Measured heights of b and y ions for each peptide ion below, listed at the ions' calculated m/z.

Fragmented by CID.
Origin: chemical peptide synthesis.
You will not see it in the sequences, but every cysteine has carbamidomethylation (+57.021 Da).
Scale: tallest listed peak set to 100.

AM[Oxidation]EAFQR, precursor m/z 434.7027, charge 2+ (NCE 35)
mass:175.119 intensity:9 annotation:y1
mass:219.080 intensity:26 annotation:b2
mass:261.145 intensity:2 annotation:y4(2+)
mass:303.178 intensity:12 annotation:y2
mass:348.122 intensity:16 annotation:b3
mass:399.184 intensity:24 annotation:y6(2+)
mass:419.159 intensity:24 annotation:b4
mass:450.246 intensity:25 annotation:y3
mass:521.283 intensity:29 annotation:y4
mass:566.228 intensity:5 annotation:b5
mass:650.326 intensity:100 annotation:y5
mass:694.286 intensity:6 annotation:b6
mass:797.361 intensity:1 annotation:y6

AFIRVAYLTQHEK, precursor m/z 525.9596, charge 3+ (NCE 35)
mass:207.111 intensity:4 annotation:y3(2+)
mass:219.113 intensity:11 annotation:b2
mass:271.140 intensity:3 annotation:y4(2+)
mass:276.155 intensity:11 annotation:y2
mass:294.187 intensity:3 annotation:b5(2+)
mass:321.664 intensity:12 annotation:y5(2+)
mass:329.705 intensity:14 annotation:b6(2+)
mass:332.197 intensity:2 annotation:b3
mass:378.206 intensity:22 annotation:y6(2+)
mass:411.237 intensity:11 annotation:b7(2+)
mass:413.214 intensity:24 annotation:y3
mass:459.738 intensity:30 annotation:y7(2+)
mass:467.779 intensity:11 annotation:b8(2+)
mass:488.298 intensity:13 annotation:b4
mass:495.256 intensity:12 annotation:y8(2+)
mass:518.303 intensity:13 annotation:b9(2+)
mass:541.273 intensity:11 annotation:y4
mass:544.790 intensity:3 annotation:y9(2+)
mass:582.332 intensity:14 annotation:b10(2+)
mass:587.366 intensity:8 annotation:b5
mass:622.841 intensity:7 annotation:y10(2+)
mass:642.321 intensity:83 annotation:y5
mass:650.862 intensity:14 annotation:b11(2+)
mass:658.404 intensity:37 annotation:b6
mass:679.383 intensity:100 annotation:y11(2+)
mass:715.383 intensity:34 annotation:b12(2+)
mass:752.917 intensity:10 annotation:y12(2+)
mass:755.405 intensity:23 annotation:y6
mass:821.467 intensity:44 annotation:b7
mass:918.468 intensity:23 annotation:y7
mass:934.551 intensity:11 annotation:b8
mass:989.505 intensity:1 annotation:y8
mass:1035.599 intensity:2 annotation:b9
mass:1088.573 intensity:1 annotation:y9
mass:1163.657 intensity:3 annotation:b10

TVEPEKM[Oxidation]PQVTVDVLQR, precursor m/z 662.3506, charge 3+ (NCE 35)
mass:201.123 intensity:4 annotation:b2
mass:258.169 intensity:1 annotation:y4(2+)
mass:303.178 intensity:3 annotation:y2
mass:330.166 intensity:10 annotation:b3
mass:365.216 intensity:1 annotation:y6(2+)
mass:416.199 intensity:6 annotation:b7(2+)
mass:416.262 intensity:6 annotation:y3
mass:427.219 intensity:1 annotation:b4
mass:465.274 intensity:2 annotation:y8(2+)
mass:515.330 intensity:5 annotation:y4
mass:528.755 intensity:2 annotation:b9(2+)
mass:529.304 intensity:3 annotation:y9(2+)
mass:556.261 intensity:2 annotation:b5
mass:578.289 intensity:12 annotation:b10(2+)
mass:628.813 intensity:4 annotation:b11(2+)
mass:630.357 intensity:17 annotation:y5
mass:651.348 intensity:6 annotation:y11(2+)
mass:678.347 intensity:2 annotation:b12(2+)
mass:684.356 intensity:1 annotation:b6
mass:715.395 intensity:10 annotation:y12(2+)
mass:729.425 intensity:8 annotation:y6
mass:735.861 intensity:2 annotation:b13(2+)
mass:785.395 intensity:3 annotation:b14(2+)
mass:828.443 intensity:100 annotation:y14(2+)
mass:830.473 intensity:15 annotation:y7
mass:831.392 intensity:9 annotation:b7
mass:841.937 intensity:2 annotation:b15(2+)
mass:892.964 intensity:43 annotation:y15(2+)
mass:905.966 intensity:2 annotation:b16(2+)
mass:928.444 intensity:1 annotation:b8
mass:929.541 intensity:4 annotation:y8
mass:1056.503 intensity:1 annotation:b9
mass:1057.600 intensity:1 annotation:y9
mass:1154.653 intensity:1 annotation:y10
mass:1155.571 intensity:1 annotation:b10
mass:1301.688 intensity:1 annotation:y11

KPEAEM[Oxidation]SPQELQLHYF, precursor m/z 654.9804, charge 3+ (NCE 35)
mass:213.621 intensity:1 annotation:b4(2+)
mass:226.155 intensity:7 annotation:b2
mass:278.142 intensity:1 annotation:b5(2+)
mass:329.150 intensity:7 annotation:y2
mass:351.660 intensity:1 annotation:b6(2+)
mass:354.179 intensity:1 annotation:y5(2+)
mass:355.198 intensity:3 annotation:b3
mass:395.176 intensity:2 annotation:b7(2+)
mass:410.721 intensity:3 annotation:y6(2+)
mass:426.235 intensity:4 annotation:b4
mass:466.208 intensity:18 annotation:y3
mass:475.243 intensity:1 annotation:y7(2+)
mass:507.732 intensity:18 annotation:b9(2+)
mass:539.272 intensity:2 annotation:y8(2+)
mass:555.277 intensity:9 annotation:b5
mass:579.293 intensity:31 annotation:y4
mass:587.798 intensity:43 annotation:y9(2+)
mass:628.795 intensity:22 annotation:b11(2+)
mass:631.314 intensity:8 annotation:y10(2+)
mass:692.824 intensity:20 annotation:b12(2+)
mass:702.313 intensity:5 annotation:b6
mass:704.832 intensity:4 annotation:y11(2+)
mass:707.351 intensity:27 annotation:y5
mass:749.366 intensity:21 annotation:b13(2+)
mass:769.353 intensity:8 annotation:y12(2+)
mass:789.345 intensity:25 annotation:b7
mass:817.896 intensity:29 annotation:b14(2+)
mass:820.435 intensity:19 annotation:y6
mass:869.393 intensity:12 annotation:y14(2+)
mass:886.398 intensity:6 annotation:b8
mass:899.427 intensity:100 annotation:b15(2+)
mass:917.919 intensity:79 annotation:y15(2+)
mass:949.478 intensity:16 annotation:y7
mass:1014.456 intensity:4 annotation:b9
mass:1077.536 intensity:3 annotation:y8
mass:1143.499 intensity:3 annotation:b10
mass:1174.589 intensity:1 annotation:y9
mass:1256.583 intensity:2 annotation:b11
mass:1261.621 intensity:1 annotation:y10

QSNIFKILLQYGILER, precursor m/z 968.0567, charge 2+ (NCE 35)
mass:304.162 intensity:2 annotation:y2
mass:330.141 intensity:2 annotation:b3
mass:417.246 intensity:7 annotation:y3
mass:443.225 intensity:4 annotation:b4
mass:496.282 intensity:1 annotation:y8(2+)
mass:529.324 intensity:1 annotation:b9(2+)
mass:530.330 intensity:5 annotation:y4
mass:587.351 intensity:21 annotation:y5
mass:590.293 intensity:6 annotation:b5
mass:593.353 intensity:1 annotation:b10(2+)
mass:609.366 intensity:1 annotation:y10(2+)
mass:673.414 intensity:6 annotation:y11(2+)
mass:674.885 intensity:1 annotation:b11(2+)
mass:703.396 intensity:2 annotation:b12(2+)
mass:718.388 intensity:3 annotation:b6
mass:746.948 intensity:9 annotation:y12(2+)
mass:750.414 intensity:37 annotation:y6
mass:803.490 intensity:4 annotation:y13(2+)
mass:816.480 intensity:3 annotation:b14(2+)
mass:831.472 intensity:13 annotation:b7
mass:860.511 intensity:14 annotation:y14(2+)
mass:878.473 intensity:49 annotation:y7
mass:904.027 intensity:4 annotation:y15(2+)
mass:944.556 intensity:12 annotation:b8
mass:991.557 intensity:56 annotation:y8
mass:1057.641 intensity:11 annotation:b9
mass:1104.641 intensity:100 annotation:y9
mass:1185.699 intensity:7 annotation:b10
mass:1217.725 intensity:67 annotation:y10
mass:1345.820 intensity:33 annotation:y11
mass:1348.762 intensity:5 annotation:b11
mass:1405.784 intensity:2 annotation:b12
mass:1492.889 intensity:30 annotation:y12
mass:1518.868 intensity:3 annotation:b13
mass:1605.973 intensity:3 annotation:y13
mass:1631.952 intensity:1 annotation:b14
mass:1720.016 intensity:1 annotation:y14
mass:1760.995 intensity:4 annotation:b15
mass:1807.048 intensity:1 annotation:y15

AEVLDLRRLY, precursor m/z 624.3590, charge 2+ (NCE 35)
mass:182.081 intensity:2 annotation:y1
mass:201.087 intensity:10 annotation:b2
mass:295.165 intensity:3 annotation:y2
mass:300.155 intensity:7 annotation:b3
mass:360.729 intensity:84 annotation:y5(2+)
mass:413.239 intensity:3 annotation:b4
mass:418.243 intensity:4 annotation:y6(2+)
mass:451.266 intensity:8 annotation:y3
mass:474.785 intensity:7 annotation:y7(2+)
mass:477.280 intensity:23 annotation:b8(2+)
mass:524.319 intensity:100 annotation:y8(2+)
mass:528.266 intensity:6 annotation:b5
mass:533.822 intensity:31 annotation:b9(2+)
mass:607.367 intensity:9 annotation:y4
mass:641.350 intensity:1 annotation:b6
mass:720.452 intensity:9 annotation:y5
mass:797.452 intensity:5 annotation:b7
mass:835.478 intensity:3 annotation:y6
mass:948.562 intensity:1 annotation:y7
mass:953.553 intensity:3 annotation:b8
mass:1066.637 intensity:4 annotation:b9

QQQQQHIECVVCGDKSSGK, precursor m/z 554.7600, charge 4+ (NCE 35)
mass:169.436 intensity:1 annotation:y5(3+)
mass:204.134 intensity:2 annotation:y2
mass:226.785 intensity:1 annotation:y7(3+)
mass:253.650 intensity:8 annotation:y5(2+)
mass:257.124 intensity:17 annotation:b2
mass:280.129 intensity:1 annotation:y8(3+)
mass:291.166 intensity:3 annotation:y3
mass:311.164 intensity:1 annotation:y6(2+)
mass:313.152 intensity:1 annotation:y9(3+)
mass:339.674 intensity:3 annotation:y7(2+)
mass:346.175 intensity:1 annotation:y10(3+)
mass:378.198 intensity:12 annotation:y4
mass:385.183 intensity:11 annotation:b3
mass:399.518 intensity:4 annotation:y11(3+)
mass:419.690 intensity:34 annotation:y8(2+)
mass:442.532 intensity:1 annotation:y12(3+)
mass:446.225 intensity:6 annotation:b7(2+)
mass:469.224 intensity:27 annotation:y9(2+)
mass:480.227 intensity:12 annotation:y13(3+)
mass:506.293 intensity:10 annotation:y5
mass:510.746 intensity:13 annotation:b8(2+)
mass:518.758 intensity:24 annotation:y10(2+)
mass:525.913 intensity:68 annotation:y14(3+)
mass:568.599 intensity:31 annotation:y15(3+)
mass:590.762 intensity:8 annotation:b9(2+)
mass:598.774 intensity:61 annotation:y11(2+)
mass:611.286 intensity:72 annotation:y16(3+)
mass:613.614 intensity:3 annotation:b15(3+)
mass:621.320 intensity:7 annotation:y6
mass:640.296 intensity:12 annotation:b10(2+)
mass:641.300 intensity:6 annotation:b5
mass:642.625 intensity:42 annotation:b16(3+)
mass:663.295 intensity:100 annotation:y12(2+)
mass:671.635 intensity:2 annotation:b17(3+)
mass:678.342 intensity:38 annotation:y7
mass:689.830 intensity:5 annotation:b11(2+)
mass:696.658 intensity:10 annotation:y18(3+)
mass:719.837 intensity:63 annotation:y13(2+)
mass:769.846 intensity:1 annotation:b12(2+)
mass:788.366 intensity:17 annotation:y14(2+)
mass:798.356 intensity:1 annotation:b13(2+)
mass:838.372 intensity:60 annotation:y8
mass:855.870 intensity:4 annotation:b14(2+)
mass:891.443 intensity:1 annotation:b7
mass:916.425 intensity:1 annotation:y16(2+)
mass:937.441 intensity:11 annotation:y9
mass:963.433 intensity:1 annotation:b16(2+)
mass:980.454 intensity:1 annotation:y17(2+)
mass:1020.486 intensity:1 annotation:b8
mass:1036.509 intensity:1 annotation:y10
mass:1180.516 intensity:1 annotation:b9
mass:1196.540 intensity:1 annotation:y11
mass:1325.582 intensity:1 annotation:y12
mass:1438.667 intensity:1 annotation:y13

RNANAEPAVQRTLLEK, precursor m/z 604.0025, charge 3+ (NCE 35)
mass:195.123 intensity:1 annotation:y3(2+)
mass:264.138 intensity:1 annotation:b5(2+)
mass:271.151 intensity:1 annotation:b2
mass:276.155 intensity:4 annotation:y2
mass:302.189 intensity:1 annotation:y5(2+)
mass:328.659 intensity:3 annotation:b6(2+)
mass:342.188 intensity:3 annotation:b3
mass:377.186 intensity:2 annotation:b7(2+)
mass:380.240 intensity:1 annotation:y6(2+)
mass:389.239 intensity:4 annotation:y3
mass:412.704 intensity:1 annotation:b8(2+)
mass:444.269 intensity:2 annotation:y7(2+)
mass:456.231 intensity:6 annotation:b4
mass:462.238 intensity:1 annotation:b9(2+)
mass:493.803 intensity:3 annotation:y8(2+)
mass:502.324 intensity:3 annotation:y4
mass:526.268 intensity:1 annotation:b10(2+)
mass:527.268 intensity:10 annotation:b5
mass:529.322 intensity:3 annotation:y9(2+)
mass:577.848 intensity:38 annotation:y10(2+)
mass:654.842 intensity:4 annotation:b12(2+)
mass:656.311 intensity:38 annotation:b6
mass:677.888 intensity:2 annotation:y12(2+)
mass:711.384 intensity:14 annotation:b13(2+)
mass:759.472 intensity:10 annotation:y6
mass:767.926 intensity:66 annotation:b14(2+)
mass:824.401 intensity:11 annotation:b8
mass:827.450 intensity:4 annotation:y15(2+)
mass:832.447 intensity:100 annotation:b15(2+)
mass:887.531 intensity:6 annotation:y7
mass:923.469 intensity:2 annotation:b9
mass:986.599 intensity:3 annotation:y8
mass:1051.528 intensity:1 annotation:b10
mass:1057.636 intensity:2 annotation:y9
mass:1154.689 intensity:4 annotation:y10
mass:1283.732 intensity:1 annotation:y11

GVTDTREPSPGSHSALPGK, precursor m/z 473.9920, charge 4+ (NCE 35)
mass:147.113 intensity:1 annotation:y1
mass:151.097 intensity:1 annotation:y3(2+)
mass:157.097 intensity:3 annotation:b2
mass:204.134 intensity:1 annotation:y2
mass:243.158 intensity:1 annotation:y5(2+)
mass:258.145 intensity:1 annotation:b3
mass:266.149 intensity:1 annotation:y8(3+)
mass:285.156 intensity:1 annotation:y9(3+)
mass:286.674 intensity:1 annotation:y6(2+)
mass:301.187 intensity:1 annotation:y3
mass:315.664 intensity:1 annotation:b6(2+)
mass:317.507 intensity:2 annotation:y10(3+)
mass:355.203 intensity:1 annotation:y7(2+)
mass:373.172 intensity:1 annotation:b4
mass:378.868 intensity:3 annotation:y12(3+)
mass:380.185 intensity:2 annotation:b7(2+)
mass:398.719 intensity:1 annotation:y8(2+)
mass:414.271 intensity:1 annotation:y4
mass:421.882 intensity:1 annotation:y13(3+)
mass:428.712 intensity:1 annotation:b8(2+)
mass:441.209 intensity:1 annotation:b13(3+)
mass:473.916 intensity:1 annotation:y14(3+)
mass:474.219 intensity:1 annotation:b5
mass:475.756 intensity:1 annotation:y10(2+)
mass:485.308 intensity:1 annotation:y5
mass:493.899 intensity:1 annotation:b15(3+)
mass:507.599 intensity:13 annotation:y15(3+)
mass:519.272 intensity:1 annotation:y11(2+)
mass:531.594 intensity:1 annotation:b16(3+)
mass:545.941 intensity:10 annotation:y16(3+)
mass:563.945 intensity:1 annotation:b17(3+)
mass:567.799 intensity:3 annotation:y12(2+)
mass:572.340 intensity:1 annotation:y6
mass:579.624 intensity:100 annotation:y17(3+)
mass:582.952 intensity:1 annotation:b18(3+)
mass:592.781 intensity:1 annotation:b12(2+)
mass:630.321 intensity:1 annotation:b6
mass:632.320 intensity:1 annotation:y13(2+)
mass:661.310 intensity:1 annotation:b13(2+)
mass:709.399 intensity:1 annotation:y7
mass:710.371 intensity:1 annotation:y14(2+)
mass:759.363 intensity:1 annotation:b7
mass:796.431 intensity:1 annotation:y8
mass:796.887 intensity:1 annotation:b16(2+)
mass:818.408 intensity:1 annotation:y16(2+)
mass:845.413 intensity:1 annotation:b17(2+)
mass:853.453 intensity:1 annotation:y9
mass:943.448 intensity:1 annotation:b9
mass:950.505 intensity:1 annotation:y10
mass:1097.522 intensity:1 annotation:b11

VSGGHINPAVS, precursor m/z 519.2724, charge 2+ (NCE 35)
mass:187.108 intensity:1 annotation:b2
mass:205.118 intensity:6 annotation:y2
mass:244.129 intensity:1 annotation:b3
mass:276.150 intensity:1 annotation:b6(2+)
mass:276.155 intensity:1 annotation:y3
mass:301.151 intensity:1 annotation:b4
mass:333.172 intensity:1 annotation:b7(2+)
mass:369.201 intensity:1 annotation:y7(2+)
mass:373.208 intensity:5 annotation:y4
mass:381.698 intensity:1 annotation:b8(2+)
mass:417.217 intensity:33 annotation:b9(2+)
mass:426.222 intensity:1 annotation:y9(2+)
mass:438.210 intensity:1 annotation:b5
mass:466.751 intensity:100 annotation:b10(2+)
mass:469.738 intensity:1 annotation:y10(2+)
mass:487.251 intensity:1 annotation:y5
mass:551.294 intensity:1 annotation:b6
mass:600.335 intensity:1 annotation:y6
mass:665.337 intensity:6 annotation:b7
mass:737.394 intensity:1 annotation:y7
mass:762.389 intensity:1 annotation:b8
mass:794.416 intensity:1 annotation:y8
mass:833.426 intensity:35 annotation:b9
mass:851.437 intensity:1 annotation:y9
mass:932.495 intensity:1 annotation:b10
mass:938.469 intensity:1 annotation:y10

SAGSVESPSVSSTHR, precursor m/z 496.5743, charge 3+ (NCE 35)
mass:159.076 intensity:5 annotation:b2
mass:175.119 intensity:1 annotation:y1
mass:207.116 intensity:1 annotation:y3(2+)
mass:216.098 intensity:1 annotation:b3
mass:294.148 intensity:1 annotation:y5(2+)
mass:303.130 intensity:2 annotation:b4
mass:312.178 intensity:1 annotation:y2
mass:343.683 intensity:1 annotation:y6(2+)
mass:387.199 intensity:1 annotation:y7(2+)
mass:402.198 intensity:3 annotation:b5
mass:413.226 intensity:1 annotation:y3
mass:435.725 intensity:1 annotation:y8(2+)
mass:479.241 intensity:9 annotation:y9(2+)
mass:500.258 intensity:1 annotation:y4
mass:531.241 intensity:1 annotation:b6
mass:543.762 intensity:19 annotation:y10(2+)
mass:587.290 intensity:2 annotation:y5
mass:593.297 intensity:12 annotation:y11(2+)
mass:618.273 intensity:1 annotation:b7
mass:636.813 intensity:9 annotation:y12(2+)
mass:657.302 intensity:1 annotation:b14(2+)
mass:665.323 intensity:100 annotation:y13(2+)
mass:686.358 intensity:1 annotation:y6
mass:700.842 intensity:2 annotation:y14(2+)
mass:715.326 intensity:1 annotation:b8
mass:773.390 intensity:1 annotation:y7
mass:802.358 intensity:1 annotation:b9
mass:870.443 intensity:1 annotation:y8
mass:901.426 intensity:1 annotation:b10
mass:957.475 intensity:1 annotation:y9
mass:988.458 intensity:1 annotation:b11
mass:1075.490 intensity:1 annotation:b12
mass:1086.517 intensity:1 annotation:y10

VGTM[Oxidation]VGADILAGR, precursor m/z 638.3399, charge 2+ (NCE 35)
mass:232.140 intensity:6 annotation:y2
mass:258.145 intensity:1 annotation:b3
mass:303.178 intensity:12 annotation:y3
mass:358.208 intensity:1 annotation:y7(2+)
mass:405.180 intensity:10 annotation:b4
mass:416.262 intensity:16 annotation:y4
mass:436.253 intensity:1 annotation:y9(2+)
mass:504.249 intensity:14 annotation:b5
mass:509.771 intensity:9 annotation:y10(2+)
mass:529.346 intensity:14 annotation:y5
mass:560.295 intensity:15 annotation:y11(2+)
mass:561.270 intensity:5 annotation:b6
mass:588.806 intensity:5 annotation:y12(2+)
mass:632.307 intensity:1 annotation:b7
mass:644.373 intensity:11 annotation:y6
mass:715.410 intensity:13 annotation:y7
mass:747.334 intensity:4 annotation:b8
mass:772.431 intensity:100 annotation:y8
mass:860.418 intensity:4 annotation:b9
mass:871.500 intensity:34 annotation:y9
mass:973.502 intensity:5 annotation:b10
mass:1018.535 intensity:4 annotation:y10
mass:1044.539 intensity:5 annotation:b11
mass:1101.561 intensity:1 annotation:b12
mass:1119.583 intensity:1 annotation:y11
mass:1176.604 intensity:1 annotation:y12